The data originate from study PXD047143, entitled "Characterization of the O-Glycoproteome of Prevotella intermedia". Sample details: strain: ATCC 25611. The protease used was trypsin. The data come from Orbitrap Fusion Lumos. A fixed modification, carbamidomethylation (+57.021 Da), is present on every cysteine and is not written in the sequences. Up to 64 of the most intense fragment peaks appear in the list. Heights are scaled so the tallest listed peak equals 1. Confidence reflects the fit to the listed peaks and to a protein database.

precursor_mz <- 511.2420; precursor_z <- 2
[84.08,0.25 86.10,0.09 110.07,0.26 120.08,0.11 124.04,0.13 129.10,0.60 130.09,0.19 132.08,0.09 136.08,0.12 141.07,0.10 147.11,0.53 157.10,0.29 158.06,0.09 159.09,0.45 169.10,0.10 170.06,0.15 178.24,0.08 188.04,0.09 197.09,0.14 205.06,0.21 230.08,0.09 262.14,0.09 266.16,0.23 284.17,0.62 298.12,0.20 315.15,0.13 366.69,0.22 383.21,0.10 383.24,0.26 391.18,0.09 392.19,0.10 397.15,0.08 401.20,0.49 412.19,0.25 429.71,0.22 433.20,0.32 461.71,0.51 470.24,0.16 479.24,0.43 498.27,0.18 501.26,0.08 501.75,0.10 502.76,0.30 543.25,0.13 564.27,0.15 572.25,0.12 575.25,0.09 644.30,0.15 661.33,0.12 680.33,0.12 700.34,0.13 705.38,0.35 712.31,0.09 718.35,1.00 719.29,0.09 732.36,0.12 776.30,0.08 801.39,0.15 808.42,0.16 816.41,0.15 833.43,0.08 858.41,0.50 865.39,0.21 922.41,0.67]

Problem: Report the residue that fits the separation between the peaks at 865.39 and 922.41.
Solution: Subtraction gives 57.02, which matches the residue mass of glycine (G) (57.02).

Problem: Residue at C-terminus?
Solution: Lysine, symbol K.

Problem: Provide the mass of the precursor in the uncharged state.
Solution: Neutral mass = 2 × (m/z − 1.00728) = 1020.469 Da.

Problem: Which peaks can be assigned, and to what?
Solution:
m/z 718.35: y6
m/z 922.41: y8
m/z 284.17: y2
m/z 129.10: a2
m/z 147.11: y1
m/z 461.71: y8^2+
m/z 858.41: y8-CH4SO
m/z 401.20: y7-CH4SO^2+
m/z 479.24: prec-CH4SO^2+
m/z 433.20: y7^2+
m/z 157.10: b2
m/z 110.07: Imm-H
m/z 383.24: y3
m/z 84.08: Imm-K-NH3
m/z 266.16: y2-H2O
m/z 429.71: y8-CH4SO^2+
m/z 865.39: y7
m/z 205.06: int. GM(+15.99)
m/z 130.09: y1-NH3
m/z 498.27: y4
m/z 801.39: y7-CH4SO
m/z 700.34: y6-H2O
m/z 136.08: Imm-Y
m/z 661.33: y5
m/z 575.25: b6-CH4SO

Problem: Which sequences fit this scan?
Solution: VGM(+15.99)GYDVHK
Conf.: 0.99